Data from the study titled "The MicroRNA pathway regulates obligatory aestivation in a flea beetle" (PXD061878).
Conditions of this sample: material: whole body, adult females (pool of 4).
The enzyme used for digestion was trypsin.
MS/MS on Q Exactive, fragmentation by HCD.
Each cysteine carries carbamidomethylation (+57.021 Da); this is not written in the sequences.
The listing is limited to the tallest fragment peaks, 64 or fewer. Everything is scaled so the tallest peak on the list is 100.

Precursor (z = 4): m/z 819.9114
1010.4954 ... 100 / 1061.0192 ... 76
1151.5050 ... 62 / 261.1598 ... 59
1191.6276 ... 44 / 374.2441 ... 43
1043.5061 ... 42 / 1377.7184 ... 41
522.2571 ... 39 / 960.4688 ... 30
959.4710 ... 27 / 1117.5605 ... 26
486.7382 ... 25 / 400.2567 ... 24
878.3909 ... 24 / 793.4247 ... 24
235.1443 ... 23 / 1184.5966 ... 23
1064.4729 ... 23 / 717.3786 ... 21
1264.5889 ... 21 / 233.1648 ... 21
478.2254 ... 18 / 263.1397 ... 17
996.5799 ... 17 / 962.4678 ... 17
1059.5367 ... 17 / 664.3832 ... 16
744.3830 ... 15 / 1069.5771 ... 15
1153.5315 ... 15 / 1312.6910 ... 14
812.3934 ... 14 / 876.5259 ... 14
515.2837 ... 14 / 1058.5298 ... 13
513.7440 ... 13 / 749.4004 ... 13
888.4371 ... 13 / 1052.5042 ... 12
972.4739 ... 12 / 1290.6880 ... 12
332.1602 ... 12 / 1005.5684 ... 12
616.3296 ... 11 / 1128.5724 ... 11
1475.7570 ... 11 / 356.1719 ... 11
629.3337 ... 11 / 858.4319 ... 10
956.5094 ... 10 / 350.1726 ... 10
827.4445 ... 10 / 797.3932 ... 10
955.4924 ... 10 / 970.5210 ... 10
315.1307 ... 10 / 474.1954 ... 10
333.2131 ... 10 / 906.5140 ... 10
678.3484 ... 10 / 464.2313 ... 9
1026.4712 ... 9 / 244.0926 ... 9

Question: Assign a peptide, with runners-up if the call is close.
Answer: FAHFLQNNAITPFNDAYKDYIEYLVNR, 0.99

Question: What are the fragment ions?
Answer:
664.3832,y5
793.4247,y6
906.5140,y7
1069.5771,y8
1184.5966,y9
1312.6910,y10
1475.7570,y11
888.4371,y14++
1010.4954,y16++
1061.0192,y17++
1117.5605,y18++
356.1719,b3
616.3296,b5
744.3830,b6
858.4319,b7
972.4739,b8
486.7382,b8++
1043.5061,b9
522.2571,b9++
1052.5042,y17-NH3++
478.2254,b8-NH3++
1026.4712,b9-NH3
513.7440,b9-NH3++
233.1648,internal FL-CO
261.1598,internal FL
Probable second peptide in the scan: YVSVGEEGFLDLLAK [z=2] - b2 263.1397, b3 350.1726, y8 876.5259, y9 1005.5684, y11 1191.6276